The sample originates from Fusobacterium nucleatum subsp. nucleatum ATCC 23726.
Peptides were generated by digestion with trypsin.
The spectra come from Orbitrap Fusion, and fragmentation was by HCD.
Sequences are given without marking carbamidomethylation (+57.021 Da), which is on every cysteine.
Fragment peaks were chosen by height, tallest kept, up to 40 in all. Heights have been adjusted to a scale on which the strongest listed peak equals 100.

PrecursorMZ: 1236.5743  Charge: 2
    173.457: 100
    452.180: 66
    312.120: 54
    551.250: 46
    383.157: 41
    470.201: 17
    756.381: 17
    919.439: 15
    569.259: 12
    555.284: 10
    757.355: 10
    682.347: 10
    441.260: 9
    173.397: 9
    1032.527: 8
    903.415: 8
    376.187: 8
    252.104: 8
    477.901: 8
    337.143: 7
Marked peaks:
* 452.180 = b5-H2O
* 312.120 = b3
* 551.250 = b6-H2O
* 383.157 = b4
* 470.201 = b5
* 756.381 = y6
* 919.439 = y7
* 569.259 = b6
* 555.284 = y4
* 682.347 = b7
* 441.260 = y3
* 1032.527 = y8
* 376.187 = int LFD
Rank 1: (-17.03)-QAEASVLFDFADYIYSNNFFK
Conf.: fairly high, 90%
Modifications: cyclisation to pyroglutamate on the N-terminus
Formula: C118H158N24O35
Calculated mass: 2471.1321 Da
Precursor mass error: +0.8 ppm
Bond coverage: 10 of 20
Taxon: Fusobacterium nucleatum
Neutral mass: 2471.134 Da
Residues the ladder does not order: Q1-E3, F8-Y13, S16-N17, F19-K21